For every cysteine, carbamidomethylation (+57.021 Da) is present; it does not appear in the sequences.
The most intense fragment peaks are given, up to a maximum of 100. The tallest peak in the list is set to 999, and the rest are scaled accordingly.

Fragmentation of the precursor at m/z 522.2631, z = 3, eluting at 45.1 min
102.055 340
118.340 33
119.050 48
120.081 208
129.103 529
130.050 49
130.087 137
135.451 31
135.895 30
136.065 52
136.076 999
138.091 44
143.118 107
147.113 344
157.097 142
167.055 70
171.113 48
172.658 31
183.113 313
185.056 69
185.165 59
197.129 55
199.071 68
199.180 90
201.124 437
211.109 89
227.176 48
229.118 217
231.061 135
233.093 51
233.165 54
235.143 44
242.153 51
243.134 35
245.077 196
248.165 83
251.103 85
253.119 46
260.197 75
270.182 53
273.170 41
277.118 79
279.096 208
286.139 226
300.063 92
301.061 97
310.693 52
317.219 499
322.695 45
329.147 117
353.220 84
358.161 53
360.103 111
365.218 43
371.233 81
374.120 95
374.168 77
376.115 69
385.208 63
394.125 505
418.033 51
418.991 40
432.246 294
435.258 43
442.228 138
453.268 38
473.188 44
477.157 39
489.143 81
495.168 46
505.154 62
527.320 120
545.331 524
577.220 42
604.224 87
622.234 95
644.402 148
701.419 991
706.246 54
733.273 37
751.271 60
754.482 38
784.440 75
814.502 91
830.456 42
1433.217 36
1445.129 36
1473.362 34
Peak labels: 147.113 [y1], 260.197 [y2], 317.219 [y3], 432.246 [y4], 545.331 [y5], 273.170 [y5++], 644.402 [y6], 701.419 [y7], 814.502 [y8], 229.118 [b2], 622.234 [b5], 129.103 [y1-H2O], 130.087 [y1-NH3], 527.320 [y5-H2O], 211.109 [b2-H2O], 374.168 [b3-H2O], 604.224 [b5-H2O], 733.273 [b6-H2O], 102.055 [a1], 201.124 [a2], 143.118 [int. IG-CO], 157.097 [int. GV], 171.113 [int. IG], 231.061 [int. DD], 243.134 [int. EI], 245.077 [int. DE], 251.103 [int. YD-CO], 270.182 [int. IGV], 279.096 [int. YD], 286.139 [int. IDG], 358.161 [int. DEI], 360.103 [int. DDE], 385.208 [int. GVID], 394.125 [int. YDD], 473.188 [int. DDEI], 136.076 [Imm-Y]
First choice: EVYDDEIGVIDGIK, probability 99%
Modified residues: none
Mass error: +0.4 ppm
Share of listed intensity explained: 70%
Bonds covered: 10 of 13
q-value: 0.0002
Observed mass: 1563.767 Da

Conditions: The digesting enzyme was trypsin. Measured on Q Exactive HF (HCD).